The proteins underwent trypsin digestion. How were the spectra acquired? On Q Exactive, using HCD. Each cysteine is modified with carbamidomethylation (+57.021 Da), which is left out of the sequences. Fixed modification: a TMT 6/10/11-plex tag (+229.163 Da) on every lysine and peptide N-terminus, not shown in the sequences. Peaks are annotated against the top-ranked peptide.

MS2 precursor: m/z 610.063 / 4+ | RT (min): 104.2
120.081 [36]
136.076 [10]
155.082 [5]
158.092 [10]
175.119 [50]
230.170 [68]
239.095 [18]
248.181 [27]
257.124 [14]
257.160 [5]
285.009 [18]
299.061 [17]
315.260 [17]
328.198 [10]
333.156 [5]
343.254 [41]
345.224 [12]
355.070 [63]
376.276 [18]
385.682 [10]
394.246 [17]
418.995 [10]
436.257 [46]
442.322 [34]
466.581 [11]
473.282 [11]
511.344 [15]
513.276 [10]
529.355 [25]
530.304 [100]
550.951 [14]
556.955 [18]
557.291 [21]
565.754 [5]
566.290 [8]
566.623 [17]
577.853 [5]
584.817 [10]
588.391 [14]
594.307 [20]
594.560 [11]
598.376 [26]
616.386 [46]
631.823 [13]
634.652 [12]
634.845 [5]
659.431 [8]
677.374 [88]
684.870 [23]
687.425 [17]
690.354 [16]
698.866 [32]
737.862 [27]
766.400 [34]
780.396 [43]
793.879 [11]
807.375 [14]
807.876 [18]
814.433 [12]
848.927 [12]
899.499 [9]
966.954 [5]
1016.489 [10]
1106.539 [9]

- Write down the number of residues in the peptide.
  It has 19 residues.

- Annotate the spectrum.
  - y1, 175.119
- y3, 345.224
- y4, 473.282
- y5, 530.304
- y6, 677.374
- y7, 814.433
- y9, 1106.539
- y10^2+, 631.823
- y12^2+, 737.862
- b1, 343.254
- b2, 442.322
- b3, 529.355
- b4, 616.386
- b5, 687.425
- y1-NH3, 158.092
- y2-NH3, 257.160
- y3-NH3, 328.198
- y5-NH3, 513.276
- b3-H2O, 511.344
- b4-H2O, 598.376
- b7-CH4SO, 899.499
- a1, 315.260
- a4, 588.391
- a5, 659.431
- internal GQA, 257.124
- internal FGQ, 333.156
- imm. F, 120.081
- imm. Y, 136.076
- intact tag, 230.170

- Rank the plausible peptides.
  IVSSAM(ox)EPDREYHFGQAVR (prob. 90%)

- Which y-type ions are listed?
  y1, y3, y4, y5, y6, y7, y9, y10 and y12.